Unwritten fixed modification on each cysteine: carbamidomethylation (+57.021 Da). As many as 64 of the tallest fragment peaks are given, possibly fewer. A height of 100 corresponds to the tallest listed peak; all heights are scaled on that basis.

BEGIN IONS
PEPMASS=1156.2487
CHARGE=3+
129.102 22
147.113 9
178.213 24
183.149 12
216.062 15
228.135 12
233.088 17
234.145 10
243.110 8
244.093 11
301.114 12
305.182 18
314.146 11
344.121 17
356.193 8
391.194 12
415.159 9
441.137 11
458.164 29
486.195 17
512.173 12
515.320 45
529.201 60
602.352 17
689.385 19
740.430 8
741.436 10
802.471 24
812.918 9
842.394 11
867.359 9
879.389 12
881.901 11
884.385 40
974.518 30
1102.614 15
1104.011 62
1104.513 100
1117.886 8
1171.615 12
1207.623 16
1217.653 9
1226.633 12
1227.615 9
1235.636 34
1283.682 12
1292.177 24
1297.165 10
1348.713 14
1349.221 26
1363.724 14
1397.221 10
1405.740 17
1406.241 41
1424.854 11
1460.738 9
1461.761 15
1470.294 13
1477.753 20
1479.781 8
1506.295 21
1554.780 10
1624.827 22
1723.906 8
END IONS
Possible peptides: {"[Acetyl]-GDQ[Deamidated]NAQNLLGADFVKEVFNFNKGDISSPIASK": 0.85, "[Acetyl]-GDQN[Deamidated]AQNLLGADFVKEVFNFNKGDISSPIASK": 0.10}
Too few site-determining ions to place the modification firmly.
Mods: acetylation on the N-terminus and deamidation on Q3 | Theoretical neutral mass: 3465.7052 Da | Matched intensity: 51% | Measured neutral mass: 3465.724 Da | Order not fixed by the main ion series: G1-Q6, G10-A11, D12-E16, F20-N21, G23-D24, P28-I29
Annotated peaks under the best match: 129.10 y1-H2O; 147.11 y1; 228.14 NL internal; 234.15 y2; 243.11 QN internal; 244.09 Q[Deamidated]N internal; 305.18 y3; 314.15 NAQ internal; 356.19 QNL internal; 512.17 b5-NH3; 515.32 y5; 602.35 y6; 689.39 y7; 802.47 y8; 812.92 y15++; 867.36 b8-NH3; 884.39 b8; 974.52 y10; 1102.61 y11; 1171.62 y21++; 1226.63 y23-H2O++; 1235.64 y23++; 1283.68 y24-NH3++; 1292.18 y24++; 1348.71 y25++; 1349.22 y25++ M+1; 1363.72 y13; 1397.22 y26-NH3++; 1405.74 y26++; 1406.24 y26++ M+1; 1460.74 y14-NH3; 1477.75 y14; 1624.83 y15; 1723.91 y16

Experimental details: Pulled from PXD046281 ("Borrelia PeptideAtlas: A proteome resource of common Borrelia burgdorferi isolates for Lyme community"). organism=Borreliella burgdorferi. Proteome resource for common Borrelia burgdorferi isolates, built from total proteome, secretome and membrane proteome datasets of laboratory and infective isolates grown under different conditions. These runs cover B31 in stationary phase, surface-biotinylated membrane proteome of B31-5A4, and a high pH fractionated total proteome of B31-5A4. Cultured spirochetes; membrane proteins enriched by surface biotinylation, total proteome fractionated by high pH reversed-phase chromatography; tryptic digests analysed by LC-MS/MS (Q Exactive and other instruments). The sample: run type: fraction series; strain: B31-5A4; extract: total proteome, high pH reversed-phase fractionation; fraction: fraction 10.